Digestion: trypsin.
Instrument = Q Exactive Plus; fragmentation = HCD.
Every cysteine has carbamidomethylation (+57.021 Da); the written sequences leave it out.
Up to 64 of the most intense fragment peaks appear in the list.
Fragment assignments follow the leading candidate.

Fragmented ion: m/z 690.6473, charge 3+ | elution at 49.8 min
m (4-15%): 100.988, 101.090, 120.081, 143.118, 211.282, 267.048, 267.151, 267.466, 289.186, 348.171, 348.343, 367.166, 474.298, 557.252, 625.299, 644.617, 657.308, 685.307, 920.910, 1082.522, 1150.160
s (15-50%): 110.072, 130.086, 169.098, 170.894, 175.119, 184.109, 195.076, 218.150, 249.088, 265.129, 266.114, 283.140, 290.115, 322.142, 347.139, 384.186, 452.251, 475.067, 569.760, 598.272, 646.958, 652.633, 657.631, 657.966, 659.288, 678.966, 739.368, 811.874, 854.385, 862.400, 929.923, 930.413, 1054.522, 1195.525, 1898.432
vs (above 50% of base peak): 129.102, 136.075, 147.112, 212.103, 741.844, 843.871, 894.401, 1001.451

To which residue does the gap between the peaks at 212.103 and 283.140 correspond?
gap=71.037; residue=alanine (A); residue mass=71.037

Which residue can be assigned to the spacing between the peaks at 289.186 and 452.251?
The distance between the peaks is 163.065, which fits the residue mass of tyrosine (Y), 163.063.

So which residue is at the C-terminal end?
It is lysine (K).

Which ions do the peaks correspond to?
imm. H = 110.072; imm. F = 120.081; y1-H2O = 129.102; y1-NH3 = 130.086; imm. Y = 136.075; y1 = 147.112; internal PA = 169.098; a2 = 184.109; b2-NH3 = 195.076; b2 = 212.103; y2 = 218.150; internal M[Oxidation]T = 249.088; b3-H2O = 265.129; b3-NH3 = 266.114; b3 = 283.140; y3 = 289.186; b4-NH3 = 367.166; b4 = 384.186; y4 = 452.251; y10 2+ = 569.760; y11 2+ = 598.272; y19 3+ = 652.633; y7 = 739.368; y14 2+ = 741.844; y16-CH4SO 2+ = 811.874; y16 2+ = 843.871; y8 = 854.385; y17-CH4SO 2+ = 862.400; y17 2+ = 894.401; y18-H2O 2+ = 920.910; y18 2+ = 929.923; y9 = 1001.451; y11 = 1195.525

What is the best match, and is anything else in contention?
NPATGM[Oxidation]TSVGHFDSAEYAAK (prob. 99%)